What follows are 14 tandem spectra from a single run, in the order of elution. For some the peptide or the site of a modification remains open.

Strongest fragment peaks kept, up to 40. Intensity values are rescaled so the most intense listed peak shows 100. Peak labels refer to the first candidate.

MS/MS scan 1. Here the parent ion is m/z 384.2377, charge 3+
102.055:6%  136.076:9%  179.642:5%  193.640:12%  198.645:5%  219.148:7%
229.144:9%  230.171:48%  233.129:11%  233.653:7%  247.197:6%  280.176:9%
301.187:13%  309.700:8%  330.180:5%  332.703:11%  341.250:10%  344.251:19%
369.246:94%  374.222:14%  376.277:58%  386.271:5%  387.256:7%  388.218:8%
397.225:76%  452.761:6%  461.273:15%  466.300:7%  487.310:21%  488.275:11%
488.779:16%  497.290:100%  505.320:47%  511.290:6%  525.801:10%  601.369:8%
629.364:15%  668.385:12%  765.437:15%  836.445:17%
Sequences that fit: unknown

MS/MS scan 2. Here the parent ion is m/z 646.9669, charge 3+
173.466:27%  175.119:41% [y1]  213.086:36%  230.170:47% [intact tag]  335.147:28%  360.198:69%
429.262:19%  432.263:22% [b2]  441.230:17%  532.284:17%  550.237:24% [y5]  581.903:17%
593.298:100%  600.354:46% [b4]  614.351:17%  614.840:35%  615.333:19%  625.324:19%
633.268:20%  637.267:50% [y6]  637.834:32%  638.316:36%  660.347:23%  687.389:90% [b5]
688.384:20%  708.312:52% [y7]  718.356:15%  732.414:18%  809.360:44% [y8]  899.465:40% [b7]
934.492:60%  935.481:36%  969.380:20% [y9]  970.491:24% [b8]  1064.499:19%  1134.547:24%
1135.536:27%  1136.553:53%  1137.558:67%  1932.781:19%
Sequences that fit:
1. [+229.1629]-TTPASPDAC[+57.0215]TASAGC[+57.0215]SR (prob. 99%)
Bond coverage: 10 of 16 | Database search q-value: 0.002

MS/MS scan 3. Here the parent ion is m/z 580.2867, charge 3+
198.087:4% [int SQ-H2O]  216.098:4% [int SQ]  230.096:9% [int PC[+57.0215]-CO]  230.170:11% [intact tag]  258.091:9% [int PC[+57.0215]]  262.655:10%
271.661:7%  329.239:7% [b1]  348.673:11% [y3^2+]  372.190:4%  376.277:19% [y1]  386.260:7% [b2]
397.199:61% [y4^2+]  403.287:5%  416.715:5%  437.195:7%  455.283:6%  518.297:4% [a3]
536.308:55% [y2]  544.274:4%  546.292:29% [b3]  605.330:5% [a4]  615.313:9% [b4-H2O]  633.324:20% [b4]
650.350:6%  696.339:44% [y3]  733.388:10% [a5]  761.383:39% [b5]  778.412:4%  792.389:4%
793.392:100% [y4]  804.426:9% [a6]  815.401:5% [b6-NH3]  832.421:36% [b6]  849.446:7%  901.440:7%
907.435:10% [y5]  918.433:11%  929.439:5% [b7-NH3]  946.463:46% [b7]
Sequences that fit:
1. [+229.1629]-VGC[+57.0215]SQANPC[+57.0215]C[+57.0215]K[+229.1629] (prob. 99%)
Bond coverage: 10 of 10 | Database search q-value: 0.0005

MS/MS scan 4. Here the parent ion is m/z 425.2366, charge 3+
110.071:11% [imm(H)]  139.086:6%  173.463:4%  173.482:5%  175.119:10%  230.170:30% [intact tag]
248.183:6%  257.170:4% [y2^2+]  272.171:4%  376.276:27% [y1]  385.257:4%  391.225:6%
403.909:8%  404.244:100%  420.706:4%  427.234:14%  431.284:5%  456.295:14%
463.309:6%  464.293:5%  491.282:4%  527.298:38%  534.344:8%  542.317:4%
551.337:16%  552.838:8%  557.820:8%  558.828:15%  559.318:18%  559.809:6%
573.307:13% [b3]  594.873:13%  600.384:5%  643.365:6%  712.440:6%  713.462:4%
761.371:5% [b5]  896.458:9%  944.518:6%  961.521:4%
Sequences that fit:
1. [+229.1629]-VEDMGHK[+229.1629] (prob. 35%)
2. other (prob. 65%)

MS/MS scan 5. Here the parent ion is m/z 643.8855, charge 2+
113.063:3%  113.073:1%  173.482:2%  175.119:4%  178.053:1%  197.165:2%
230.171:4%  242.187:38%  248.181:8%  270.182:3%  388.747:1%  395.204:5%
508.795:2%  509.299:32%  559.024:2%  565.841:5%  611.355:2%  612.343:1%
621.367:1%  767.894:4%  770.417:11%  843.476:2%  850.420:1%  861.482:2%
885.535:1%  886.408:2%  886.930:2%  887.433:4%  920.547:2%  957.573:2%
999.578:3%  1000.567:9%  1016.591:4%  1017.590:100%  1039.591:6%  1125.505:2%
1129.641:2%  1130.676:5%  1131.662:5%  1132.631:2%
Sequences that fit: unassigned

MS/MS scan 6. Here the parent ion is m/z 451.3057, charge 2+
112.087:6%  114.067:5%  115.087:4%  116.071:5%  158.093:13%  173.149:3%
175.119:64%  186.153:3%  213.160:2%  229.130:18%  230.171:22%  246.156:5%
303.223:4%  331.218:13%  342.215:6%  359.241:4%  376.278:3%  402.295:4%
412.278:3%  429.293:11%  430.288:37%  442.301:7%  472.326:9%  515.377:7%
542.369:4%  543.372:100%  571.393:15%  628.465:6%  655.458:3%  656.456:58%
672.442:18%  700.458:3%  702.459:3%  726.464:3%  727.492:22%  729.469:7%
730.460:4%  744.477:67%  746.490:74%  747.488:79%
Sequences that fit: no reliable match

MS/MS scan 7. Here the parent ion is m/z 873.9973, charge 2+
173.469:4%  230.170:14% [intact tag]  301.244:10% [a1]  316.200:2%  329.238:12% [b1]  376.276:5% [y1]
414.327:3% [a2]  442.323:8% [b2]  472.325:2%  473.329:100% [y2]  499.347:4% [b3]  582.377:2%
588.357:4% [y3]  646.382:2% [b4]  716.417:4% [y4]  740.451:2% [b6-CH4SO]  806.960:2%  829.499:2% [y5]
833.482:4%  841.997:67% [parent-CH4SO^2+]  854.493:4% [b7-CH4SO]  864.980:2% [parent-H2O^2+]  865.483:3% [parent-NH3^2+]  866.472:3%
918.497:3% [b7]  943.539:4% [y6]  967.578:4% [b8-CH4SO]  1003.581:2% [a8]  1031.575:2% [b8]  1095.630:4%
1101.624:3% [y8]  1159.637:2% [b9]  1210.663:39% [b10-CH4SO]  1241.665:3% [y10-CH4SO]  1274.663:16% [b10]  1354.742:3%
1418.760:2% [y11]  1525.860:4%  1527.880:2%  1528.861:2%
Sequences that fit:
1. [+229.1629]-VLGM[+15.9949]GTNIQDPK[+229.1629] (prob. 99%)
Bond coverage: 10 of 11 | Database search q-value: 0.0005

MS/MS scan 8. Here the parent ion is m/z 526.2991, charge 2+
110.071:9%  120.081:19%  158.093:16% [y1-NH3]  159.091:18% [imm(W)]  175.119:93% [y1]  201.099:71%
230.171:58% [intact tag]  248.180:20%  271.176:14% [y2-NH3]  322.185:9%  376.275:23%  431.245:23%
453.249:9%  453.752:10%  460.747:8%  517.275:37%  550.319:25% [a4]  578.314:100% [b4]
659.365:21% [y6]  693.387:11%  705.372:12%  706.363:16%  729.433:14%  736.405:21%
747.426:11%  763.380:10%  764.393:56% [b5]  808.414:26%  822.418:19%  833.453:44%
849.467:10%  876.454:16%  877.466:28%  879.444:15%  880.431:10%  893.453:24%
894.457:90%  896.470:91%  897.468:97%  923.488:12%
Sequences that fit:
1. [+229.1629]-YGGAWLR (prob. 75%)
2. other (prob. 25%)

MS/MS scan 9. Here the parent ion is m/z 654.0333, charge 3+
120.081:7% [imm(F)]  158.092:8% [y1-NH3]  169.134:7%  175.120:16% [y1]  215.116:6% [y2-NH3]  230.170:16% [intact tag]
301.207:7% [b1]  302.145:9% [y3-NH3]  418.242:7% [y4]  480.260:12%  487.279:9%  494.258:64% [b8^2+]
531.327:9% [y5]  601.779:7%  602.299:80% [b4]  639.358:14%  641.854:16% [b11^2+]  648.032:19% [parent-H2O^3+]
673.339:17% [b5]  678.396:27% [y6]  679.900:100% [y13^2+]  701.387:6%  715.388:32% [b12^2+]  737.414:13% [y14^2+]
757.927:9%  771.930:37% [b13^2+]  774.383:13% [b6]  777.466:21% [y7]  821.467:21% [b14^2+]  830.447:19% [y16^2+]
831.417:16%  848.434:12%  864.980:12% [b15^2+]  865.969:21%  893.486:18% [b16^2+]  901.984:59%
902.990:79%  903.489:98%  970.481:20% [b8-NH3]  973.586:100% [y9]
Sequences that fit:
1. [+229.1629]-AGEDATGRPVVFIVSGR (prob. 99%)
Bond coverage: 13 of 16 | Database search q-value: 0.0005

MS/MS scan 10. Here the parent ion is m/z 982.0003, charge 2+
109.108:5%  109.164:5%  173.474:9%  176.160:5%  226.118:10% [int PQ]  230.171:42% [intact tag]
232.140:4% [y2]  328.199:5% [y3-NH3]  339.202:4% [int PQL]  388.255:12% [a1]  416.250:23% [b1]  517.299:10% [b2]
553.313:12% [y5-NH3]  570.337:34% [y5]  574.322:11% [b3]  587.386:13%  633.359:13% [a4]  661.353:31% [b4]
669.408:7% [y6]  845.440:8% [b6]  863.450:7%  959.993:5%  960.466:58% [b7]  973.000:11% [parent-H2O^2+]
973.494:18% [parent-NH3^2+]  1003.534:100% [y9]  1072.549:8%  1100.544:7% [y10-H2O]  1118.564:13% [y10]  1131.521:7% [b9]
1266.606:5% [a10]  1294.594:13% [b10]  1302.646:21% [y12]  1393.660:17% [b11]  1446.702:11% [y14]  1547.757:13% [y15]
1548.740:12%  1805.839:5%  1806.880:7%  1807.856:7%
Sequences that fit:
1. [+229.1629]-WTGSPSDGNYVPQLGR (prob. 99%)
Bond coverage: 10 of 15 | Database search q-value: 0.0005

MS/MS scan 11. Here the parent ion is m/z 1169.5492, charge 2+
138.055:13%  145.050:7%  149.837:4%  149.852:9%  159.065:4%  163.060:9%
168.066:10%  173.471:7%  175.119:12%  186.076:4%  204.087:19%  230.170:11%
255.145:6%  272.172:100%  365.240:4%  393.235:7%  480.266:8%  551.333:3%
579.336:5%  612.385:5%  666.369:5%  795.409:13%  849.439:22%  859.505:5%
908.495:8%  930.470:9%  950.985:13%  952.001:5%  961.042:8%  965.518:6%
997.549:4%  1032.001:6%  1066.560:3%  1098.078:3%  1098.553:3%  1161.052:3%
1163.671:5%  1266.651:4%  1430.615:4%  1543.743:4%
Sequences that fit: no reliable match

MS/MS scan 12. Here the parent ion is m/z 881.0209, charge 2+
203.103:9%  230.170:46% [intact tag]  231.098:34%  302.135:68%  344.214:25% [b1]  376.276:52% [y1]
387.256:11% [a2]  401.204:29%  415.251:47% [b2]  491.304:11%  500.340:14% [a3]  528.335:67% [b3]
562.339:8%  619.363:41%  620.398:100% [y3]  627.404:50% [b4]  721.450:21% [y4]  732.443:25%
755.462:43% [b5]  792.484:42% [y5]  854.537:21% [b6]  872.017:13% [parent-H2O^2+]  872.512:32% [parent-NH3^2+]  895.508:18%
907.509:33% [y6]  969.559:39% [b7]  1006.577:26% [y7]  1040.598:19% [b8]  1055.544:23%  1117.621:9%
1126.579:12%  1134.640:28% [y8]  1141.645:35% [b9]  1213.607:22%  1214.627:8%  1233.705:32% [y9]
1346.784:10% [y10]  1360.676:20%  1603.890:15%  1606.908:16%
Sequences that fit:
1. [+229.1629]-NAIVQVDATPFK[+229.1629] (prob. 99%)
Bond coverage: 10 of 11 | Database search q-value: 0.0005

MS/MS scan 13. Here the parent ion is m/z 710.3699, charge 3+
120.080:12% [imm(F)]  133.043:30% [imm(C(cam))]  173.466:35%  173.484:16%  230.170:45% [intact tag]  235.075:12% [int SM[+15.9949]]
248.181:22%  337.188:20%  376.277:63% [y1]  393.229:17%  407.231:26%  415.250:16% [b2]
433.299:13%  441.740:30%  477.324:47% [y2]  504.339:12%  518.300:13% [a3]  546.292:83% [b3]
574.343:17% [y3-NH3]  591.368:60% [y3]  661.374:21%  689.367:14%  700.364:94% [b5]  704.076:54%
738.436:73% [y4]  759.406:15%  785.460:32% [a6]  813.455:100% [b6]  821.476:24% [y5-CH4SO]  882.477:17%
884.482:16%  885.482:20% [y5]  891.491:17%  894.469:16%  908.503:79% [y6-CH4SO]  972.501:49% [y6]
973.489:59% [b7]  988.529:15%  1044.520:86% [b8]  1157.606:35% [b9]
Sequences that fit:
1. [+229.1629]-GQMPGIC[+57.0215]AISM[+15.9949]FNTK[+229.1629] (prob. 99%)
Bond coverage: 12 of 14 | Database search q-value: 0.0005

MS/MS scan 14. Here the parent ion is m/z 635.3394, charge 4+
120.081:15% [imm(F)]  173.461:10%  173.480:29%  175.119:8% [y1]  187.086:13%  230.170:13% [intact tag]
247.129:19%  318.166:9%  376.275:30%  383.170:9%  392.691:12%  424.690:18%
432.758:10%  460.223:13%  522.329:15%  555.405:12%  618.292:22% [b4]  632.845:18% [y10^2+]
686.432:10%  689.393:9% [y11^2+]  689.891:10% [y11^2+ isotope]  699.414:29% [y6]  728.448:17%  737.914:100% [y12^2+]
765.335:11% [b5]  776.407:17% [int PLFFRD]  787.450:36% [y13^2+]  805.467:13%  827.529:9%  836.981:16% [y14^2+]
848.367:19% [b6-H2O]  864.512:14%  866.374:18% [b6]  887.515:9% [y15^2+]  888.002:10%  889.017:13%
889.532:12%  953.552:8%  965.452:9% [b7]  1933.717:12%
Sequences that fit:
1. [+229.1629]-ASDDM[+15.9949]TVVPLFFRDPVQISR (prob. 90%)
Bond coverage: 9 of 19 | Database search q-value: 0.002

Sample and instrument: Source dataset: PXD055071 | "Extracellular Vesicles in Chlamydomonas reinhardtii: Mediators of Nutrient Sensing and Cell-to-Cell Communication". The sample was prepared from Chlamydomonas reinhardtii. The study examines extracellular vesicles released by the green microalga Chlamydomonas reinhardtii at different growth stages and under nitrogen depletion. EV proteomes were compared across logarithmic growth, nitrogen depletion and plateau (stationary) stage cultures, each in triplicate. Conditions of this sample: material: extracellular vesicles from culture medium. The proteins were cleaved with trypsin. The peptide ions were fragmented by HCD; the mass spectrometer was Orbitrap Fusion.